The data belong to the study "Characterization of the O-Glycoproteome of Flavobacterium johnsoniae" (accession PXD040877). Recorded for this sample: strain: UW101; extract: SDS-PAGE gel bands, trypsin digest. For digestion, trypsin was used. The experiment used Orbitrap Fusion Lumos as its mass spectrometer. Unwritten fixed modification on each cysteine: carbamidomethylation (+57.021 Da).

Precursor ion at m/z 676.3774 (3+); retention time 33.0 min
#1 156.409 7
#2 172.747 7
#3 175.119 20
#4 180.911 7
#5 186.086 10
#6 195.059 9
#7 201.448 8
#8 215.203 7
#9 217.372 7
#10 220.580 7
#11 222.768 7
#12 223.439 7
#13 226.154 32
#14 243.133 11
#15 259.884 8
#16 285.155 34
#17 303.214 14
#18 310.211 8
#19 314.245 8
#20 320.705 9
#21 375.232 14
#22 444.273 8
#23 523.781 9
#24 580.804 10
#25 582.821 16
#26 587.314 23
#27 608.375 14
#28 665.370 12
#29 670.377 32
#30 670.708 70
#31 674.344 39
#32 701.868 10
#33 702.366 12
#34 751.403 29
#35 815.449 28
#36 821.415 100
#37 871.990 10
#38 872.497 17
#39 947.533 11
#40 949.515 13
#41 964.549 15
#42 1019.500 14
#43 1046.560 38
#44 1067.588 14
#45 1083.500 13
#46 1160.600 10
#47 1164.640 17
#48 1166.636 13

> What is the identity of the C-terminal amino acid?
Arginine, symbol R.

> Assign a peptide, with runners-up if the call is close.
* QGVIKVIENPKFSPDVTR (confident)

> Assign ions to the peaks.
y1 (175.119) | b2 (186.086) | internal PK (226.154) | internal IE (243.133) | b3 (285.155) | y3 (375.232) | y9²⁺ (523.781) | y10²⁺ (580.804) | y5 (587.314) | b6-NH3 (608.375) | parent-H2O³⁺ (670.377) | parent-NH3³⁺ (670.708) | y6 (674.344) | y12²⁺ (701.868) | y12²⁺ iso1 (702.366) | y13²⁺ (751.403) | y14²⁺ (815.449) | y7 (821.415) | y15²⁺ (871.990) | y15²⁺ iso1 (872.497) | y8 (949.515) | b9-NH3 (964.549) | y9 (1046.560) | y10 (1160.600)

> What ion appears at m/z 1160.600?
It is y10 at m/z 1160.600: the last 10 residues (NPKFSPDVTR), charge 1+.